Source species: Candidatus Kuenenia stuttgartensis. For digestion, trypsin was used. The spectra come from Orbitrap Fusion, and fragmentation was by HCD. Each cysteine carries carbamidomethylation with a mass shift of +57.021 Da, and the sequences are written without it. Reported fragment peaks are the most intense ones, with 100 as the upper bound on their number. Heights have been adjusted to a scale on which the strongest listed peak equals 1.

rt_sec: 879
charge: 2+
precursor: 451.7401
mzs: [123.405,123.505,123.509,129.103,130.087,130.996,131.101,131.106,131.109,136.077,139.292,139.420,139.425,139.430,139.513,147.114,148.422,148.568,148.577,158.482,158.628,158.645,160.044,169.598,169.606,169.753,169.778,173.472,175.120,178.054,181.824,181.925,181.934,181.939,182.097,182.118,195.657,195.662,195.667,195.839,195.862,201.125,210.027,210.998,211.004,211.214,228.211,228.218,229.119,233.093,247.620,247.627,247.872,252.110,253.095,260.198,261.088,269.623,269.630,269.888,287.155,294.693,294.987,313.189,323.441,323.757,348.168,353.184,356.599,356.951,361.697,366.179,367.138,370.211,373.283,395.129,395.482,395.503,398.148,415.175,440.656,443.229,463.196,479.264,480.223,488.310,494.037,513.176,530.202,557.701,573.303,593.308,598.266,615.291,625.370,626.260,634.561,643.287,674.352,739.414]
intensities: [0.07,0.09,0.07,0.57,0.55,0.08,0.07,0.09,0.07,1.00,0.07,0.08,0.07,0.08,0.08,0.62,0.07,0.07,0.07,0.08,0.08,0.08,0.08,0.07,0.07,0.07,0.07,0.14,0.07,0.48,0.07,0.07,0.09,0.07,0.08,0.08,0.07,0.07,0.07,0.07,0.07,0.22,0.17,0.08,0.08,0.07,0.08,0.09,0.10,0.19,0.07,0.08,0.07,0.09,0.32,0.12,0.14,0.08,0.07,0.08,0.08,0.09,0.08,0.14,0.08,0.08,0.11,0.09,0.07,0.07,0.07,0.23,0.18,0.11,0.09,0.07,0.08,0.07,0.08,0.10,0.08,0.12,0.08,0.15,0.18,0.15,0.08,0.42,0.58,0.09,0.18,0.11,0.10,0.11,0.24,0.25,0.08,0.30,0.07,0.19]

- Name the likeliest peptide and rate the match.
  YNHDIIK 0.99

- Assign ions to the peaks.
  y1-H2O 129.103 | y1-NH3 130.087 | Imm-Y 136.077 | y1 147.114 | y2 260.198 | b2-NH3 261.088 | y5^2 313.189 | y6-NH3^2 361.697 | int HDI 366.179 | int NHD 367.138 | y6^2 370.211 | y3 373.283 | b3-NH3 398.148 | b3 415.175 | prec-NH3^2 443.229 | int HDII 479.264 | int NHDI 480.223 | y4 488.310 | b4-NH3 513.176 | b4 530.202 | a5 615.291 | y5 625.370 | b5-NH3 626.260 | b5 643.287 | y6 739.414

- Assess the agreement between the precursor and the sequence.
  A theoretical m/z of 451.7402 puts the error at -0.1 ppm.

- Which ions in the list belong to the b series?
  b3, b4 and b5.

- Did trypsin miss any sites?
  Count: 0.

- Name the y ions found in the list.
  y1, y2, y3, y4, y5 and y6.